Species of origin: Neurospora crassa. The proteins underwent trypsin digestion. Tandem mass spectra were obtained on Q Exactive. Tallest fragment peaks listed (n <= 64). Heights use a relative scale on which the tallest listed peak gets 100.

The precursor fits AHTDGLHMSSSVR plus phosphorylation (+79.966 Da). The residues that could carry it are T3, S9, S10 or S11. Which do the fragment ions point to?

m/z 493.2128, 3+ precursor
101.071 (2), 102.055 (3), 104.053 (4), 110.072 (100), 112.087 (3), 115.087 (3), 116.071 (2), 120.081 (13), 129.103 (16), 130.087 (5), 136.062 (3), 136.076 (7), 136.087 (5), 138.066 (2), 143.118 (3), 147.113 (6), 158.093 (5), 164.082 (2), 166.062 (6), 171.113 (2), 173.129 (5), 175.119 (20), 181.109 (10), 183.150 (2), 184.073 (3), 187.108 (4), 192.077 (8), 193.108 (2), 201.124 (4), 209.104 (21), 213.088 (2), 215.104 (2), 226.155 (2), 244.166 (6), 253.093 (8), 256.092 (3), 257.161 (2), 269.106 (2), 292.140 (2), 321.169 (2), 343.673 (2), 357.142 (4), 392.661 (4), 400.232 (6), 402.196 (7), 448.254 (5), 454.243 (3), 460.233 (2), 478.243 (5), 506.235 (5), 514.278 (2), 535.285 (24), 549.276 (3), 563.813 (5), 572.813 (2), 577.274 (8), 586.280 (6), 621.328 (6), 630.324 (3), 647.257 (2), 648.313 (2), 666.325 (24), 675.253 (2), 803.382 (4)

There is a fit between y(7)++ at 402.196, y(5) at 535.285 and y(6) at 666.325 and T3, and none between y(7)++ at 402.196, y(5) at 535.285 and y(6) at 666.325 and S9. Modification at T3 explains y(7)++ at 402.196, y(5) at 535.285 and y(6) at 666.325; modification at S10 does not. Looking at y(7)++ at 402.196, y(5) at 535.285 and y(6) at 666.325, the match is with T3, not with S11. The position is T3, as in AHT(ph)DGLHMSSSVR.

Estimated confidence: 0.99
Marked peaks: 104.053 [imm. M] | 110.072 [imm. H] | 112.087 [imm. R-NH3] | 143.118 [internal GL-CO] | 158.093 [y(1)-NH3] | 171.113 [internal GL] | 175.119 [y(1)] | 181.109 [a(2)] | 187.108 [internal SV] | 209.104 [b(2)] | 257.161 [y(2)-NH3] | 269.106 [internal HM] | 292.140 [b(3)-H3PO4] | 402.196 [y(7)++] | 448.254 [y(4)] | 478.243 [y(9)-H2O++] | 535.285 [y(5)] | 577.274 [b(6)-H3PO4] | 586.280 [y(11)-H3PO4++] | 647.257 [a(6)] | 648.313 [y(6)-H2O] | 666.325 [y(6)] | 675.253 [b(6)] | 803.382 [y(7)]